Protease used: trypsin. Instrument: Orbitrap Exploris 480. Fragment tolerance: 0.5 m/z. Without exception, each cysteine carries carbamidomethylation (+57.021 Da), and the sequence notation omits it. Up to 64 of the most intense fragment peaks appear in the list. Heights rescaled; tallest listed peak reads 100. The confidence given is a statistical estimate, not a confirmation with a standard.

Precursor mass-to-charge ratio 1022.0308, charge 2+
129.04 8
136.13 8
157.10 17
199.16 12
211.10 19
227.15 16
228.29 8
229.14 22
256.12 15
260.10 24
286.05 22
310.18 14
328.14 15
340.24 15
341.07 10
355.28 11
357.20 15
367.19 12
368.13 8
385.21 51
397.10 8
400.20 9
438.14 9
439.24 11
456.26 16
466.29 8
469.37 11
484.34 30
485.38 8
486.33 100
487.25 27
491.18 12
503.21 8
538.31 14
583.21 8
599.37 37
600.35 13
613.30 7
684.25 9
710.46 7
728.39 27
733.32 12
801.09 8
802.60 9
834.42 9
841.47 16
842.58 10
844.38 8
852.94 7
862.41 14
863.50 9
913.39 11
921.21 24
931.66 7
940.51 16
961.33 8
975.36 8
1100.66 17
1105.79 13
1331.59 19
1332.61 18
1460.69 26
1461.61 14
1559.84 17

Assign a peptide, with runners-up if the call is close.
VGVEVVECACVIELPELK
Confidence: confident
Other candidates: none found

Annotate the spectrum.
y2 at 260.10; y4 at 486.33; y5 at 599.37; y6 at 728.39; y7 at 841.47; y8 at 940.51; y9 at 1100.66; y11 at 1331.59; y12 at 1460.69; y13 at 1559.84; b2 at 157.10; b3 at 256.12; b4 at 385.21; b5 at 484.34; b6 at 583.21; y6-H2O at 710.46; b4-H2O at 367.19; b5-H2O at 466.29; a4 at 357.20; a5 at 456.26; a8 at 844.38; a2 or y1-H2O at 129.04; b5+i at 485.38; y4+i at 487.25; y5+i at 600.35; y7+i at 842.58; y11+i at 1332.61; y12+i at 1461.61

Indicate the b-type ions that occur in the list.
b2, b3, b4, b5 and b6.

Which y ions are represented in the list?
y2, y4, y5, y6, y7, y8, y9, y11, y12 and y13.

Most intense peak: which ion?
m/z 486.33 is y4: the last 4 residues (PELK), charge 1+.